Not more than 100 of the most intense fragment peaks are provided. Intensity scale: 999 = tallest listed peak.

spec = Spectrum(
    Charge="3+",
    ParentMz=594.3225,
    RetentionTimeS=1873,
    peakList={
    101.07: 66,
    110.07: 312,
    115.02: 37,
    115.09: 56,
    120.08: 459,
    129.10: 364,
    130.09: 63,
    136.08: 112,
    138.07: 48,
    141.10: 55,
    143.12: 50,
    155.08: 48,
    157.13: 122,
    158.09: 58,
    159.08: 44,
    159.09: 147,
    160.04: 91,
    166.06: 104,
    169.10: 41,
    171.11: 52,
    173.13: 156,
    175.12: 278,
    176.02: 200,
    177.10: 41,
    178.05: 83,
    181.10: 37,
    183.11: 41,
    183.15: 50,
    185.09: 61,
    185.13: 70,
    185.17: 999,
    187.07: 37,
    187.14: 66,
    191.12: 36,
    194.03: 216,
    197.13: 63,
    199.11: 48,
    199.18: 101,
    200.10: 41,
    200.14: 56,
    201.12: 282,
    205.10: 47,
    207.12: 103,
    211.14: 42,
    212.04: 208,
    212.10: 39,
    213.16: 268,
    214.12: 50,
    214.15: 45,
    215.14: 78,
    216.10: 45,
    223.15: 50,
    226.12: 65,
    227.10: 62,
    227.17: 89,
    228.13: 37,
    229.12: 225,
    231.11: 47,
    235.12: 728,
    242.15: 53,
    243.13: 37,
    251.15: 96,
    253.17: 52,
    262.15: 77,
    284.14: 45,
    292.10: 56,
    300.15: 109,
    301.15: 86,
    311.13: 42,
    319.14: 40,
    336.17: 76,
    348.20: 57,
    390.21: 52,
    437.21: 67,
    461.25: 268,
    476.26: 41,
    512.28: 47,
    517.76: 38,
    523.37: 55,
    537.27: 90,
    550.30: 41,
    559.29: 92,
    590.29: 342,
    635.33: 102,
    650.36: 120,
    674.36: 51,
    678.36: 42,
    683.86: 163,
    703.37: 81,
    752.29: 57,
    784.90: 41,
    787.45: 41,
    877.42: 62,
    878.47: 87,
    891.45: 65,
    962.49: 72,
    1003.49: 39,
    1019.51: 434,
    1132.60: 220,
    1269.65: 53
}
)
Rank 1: VLTTPHLGASTIEAQSR
ID confidence: confident
Formula: C76H129N23O26
Calculated monoisotopic mass: 1779.9479 Da
Explained intensity: 39%
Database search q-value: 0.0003
Measured neutral mass: 1779.946 Da
Order not fixed by the main ion series: V1-L2, S10-T11
Assigned peaks: y1 +R = 175.12, y2 +S = 262.15, y3 +Q = 390.21, y4 +A = 461.25, y5 +E = 590.29, y6 +I = 703.37, y8 +ST = 891.45, y9 +A = 962.49, y10 +G = 1019.51, y11 +L = 1132.60, y12 +H = 1269.65, y12 2+ = 635.33, y13 2+ +P = 683.86, y15 2+ +TT = 784.90, b2 +VL = 213.16, y1-NH3 = 158.09, a2 = 185.17, internal GAS = 216.10, internal LGA = 242.15, internal TTP = 300.15, internal TPH = 336.17, internal PHL = 348.20, internal TTPH = 437.21, internal PHLGA = 476.26, imm Q = 101.07, imm H = 110.07

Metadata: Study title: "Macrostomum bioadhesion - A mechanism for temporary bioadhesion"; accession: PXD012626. The analysed material came from Macrostomum lignano. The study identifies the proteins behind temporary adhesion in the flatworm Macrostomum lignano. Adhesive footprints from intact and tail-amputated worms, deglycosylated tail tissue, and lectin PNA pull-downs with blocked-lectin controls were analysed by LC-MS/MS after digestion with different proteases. Cleaved with trypsin. MS instrument: Q Exactive | fragmentation: HCD.